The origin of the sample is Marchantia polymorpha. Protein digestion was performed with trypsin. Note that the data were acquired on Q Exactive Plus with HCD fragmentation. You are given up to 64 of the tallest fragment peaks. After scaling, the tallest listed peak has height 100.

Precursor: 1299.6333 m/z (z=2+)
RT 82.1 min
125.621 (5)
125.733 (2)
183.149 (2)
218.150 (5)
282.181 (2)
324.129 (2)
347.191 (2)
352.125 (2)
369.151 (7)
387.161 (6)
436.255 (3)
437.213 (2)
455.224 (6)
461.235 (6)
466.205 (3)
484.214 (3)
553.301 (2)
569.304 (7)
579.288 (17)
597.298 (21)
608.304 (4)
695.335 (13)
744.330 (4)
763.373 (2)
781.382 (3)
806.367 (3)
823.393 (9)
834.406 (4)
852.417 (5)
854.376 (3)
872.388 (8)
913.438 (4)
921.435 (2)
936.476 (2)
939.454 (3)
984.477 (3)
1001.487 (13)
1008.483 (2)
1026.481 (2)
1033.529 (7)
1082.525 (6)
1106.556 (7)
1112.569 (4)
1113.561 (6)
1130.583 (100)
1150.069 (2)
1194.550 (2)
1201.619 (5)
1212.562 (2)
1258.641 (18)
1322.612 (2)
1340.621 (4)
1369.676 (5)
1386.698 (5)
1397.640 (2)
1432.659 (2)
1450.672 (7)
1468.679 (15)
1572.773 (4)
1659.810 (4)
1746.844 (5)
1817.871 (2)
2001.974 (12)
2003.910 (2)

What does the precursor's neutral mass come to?
A neutral mass of 2597.252 Da follows from (m/z − 1.00728) × 2.

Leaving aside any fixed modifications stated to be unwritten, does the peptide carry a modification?
Negative.

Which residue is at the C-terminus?
That is lysine (K).

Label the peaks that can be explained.
y(2) +AK	218.150
y(3) +E	347.191
y(4) +N	461.235
y(5) +F	608.304
y(6) +S	695.335
y(7) +Q	823.393
y(8) +I	936.476
y(9) +P	1033.529
y(10) +P	1130.583
y(11) +A	1201.619
y(12) +G	1258.641
y(13) +Q	1386.698
y(14) +W	1572.773
y(15) +S	1659.810
y(16) +S	1746.844
y(17) +A	1817.871
y(19) +PS	2001.974
y(19)²⁺	1001.487
y(21)²⁺ +PL	1106.556
y(22)²⁺ +S	1150.069
b(6)	387.161
b(7) +P	484.214
b(8) +L	597.298
b(10) +PS	781.382
b(11) +A	852.417
b(12) +S	939.454
b(13) +S	1026.481
b(14) +W	1212.562
b(15) +Q	1340.621
b(16) +G	1397.640
b(17) +A	1468.679
y(7)-NH3	806.367
y(10)-H2O	1112.569
y(10)-NH3	1113.561
y(13)-NH3	1369.676
b(6)-H2O	369.151
b(7)-H2O	466.205
b(8)-H2O	579.288
b(10)-H2O	763.373
b(11)-H2O	834.406
b(12)-H2O	921.435
b(14)-H2O	1194.550
b(15)-H2O	1322.612
b(17)-H2O	1450.672
a(8)	569.304
internal PPIQ	436.255
internal PLPSAS	553.301

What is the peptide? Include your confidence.
AGGGGSPLPSASSWQGAPPIQSFNEAK (99%)

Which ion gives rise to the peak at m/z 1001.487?
The peak at m/z 1001.487 is the ion y(19)²⁺, which here means the last 19 residues (PSASSWQGAPPIQSFNEAK), charge 2+.